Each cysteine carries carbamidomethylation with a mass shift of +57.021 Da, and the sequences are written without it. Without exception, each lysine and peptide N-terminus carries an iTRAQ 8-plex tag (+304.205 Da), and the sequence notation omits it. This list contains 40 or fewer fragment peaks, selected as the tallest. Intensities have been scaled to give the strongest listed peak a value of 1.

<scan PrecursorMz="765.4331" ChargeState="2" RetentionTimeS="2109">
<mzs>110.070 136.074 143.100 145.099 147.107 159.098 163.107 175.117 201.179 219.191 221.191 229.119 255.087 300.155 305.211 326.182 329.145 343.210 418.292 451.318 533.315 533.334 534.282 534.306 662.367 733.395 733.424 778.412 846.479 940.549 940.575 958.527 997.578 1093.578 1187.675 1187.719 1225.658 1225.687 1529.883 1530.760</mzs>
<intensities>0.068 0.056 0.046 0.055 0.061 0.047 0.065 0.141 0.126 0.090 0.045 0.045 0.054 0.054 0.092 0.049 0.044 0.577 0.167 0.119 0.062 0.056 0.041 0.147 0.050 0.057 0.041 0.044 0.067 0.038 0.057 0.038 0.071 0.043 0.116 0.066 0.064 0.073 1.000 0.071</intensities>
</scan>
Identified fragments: 175.117 -> y1; 343.210 -> y3; 418.292 -> b1; 533.315 -> b2; 662.367 -> b3; 733.395 -> b4; 846.479 -> b5; 1187.675 -> b8; 326.182 -> y3-NH3; 305.211 -> tag ion
Match: LDEALLIDPAR
Probability correct: 99%
Other candidates: none close
Modifications: only the fixed ones | Elemental formula: C61[13C]7H116N17[15N]O21 | Theoretical neutral mass: 1528.8768 Da | Precursor mass error: -16.4 ppm | Backbone bonds with an ion: 7 of 10 | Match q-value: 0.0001 | Order taken from the database: L6-D8, P9-A10

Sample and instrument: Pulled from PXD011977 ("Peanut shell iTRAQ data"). The sample is from Arachis hypogaea. Sample conditions: run type: fraction series; material: shell; extract: high-pH reversed-phase peptide fraction; itraq channels: mixed treatment conditions. The digestion used trypsin. Measured on TripleTOF 5600.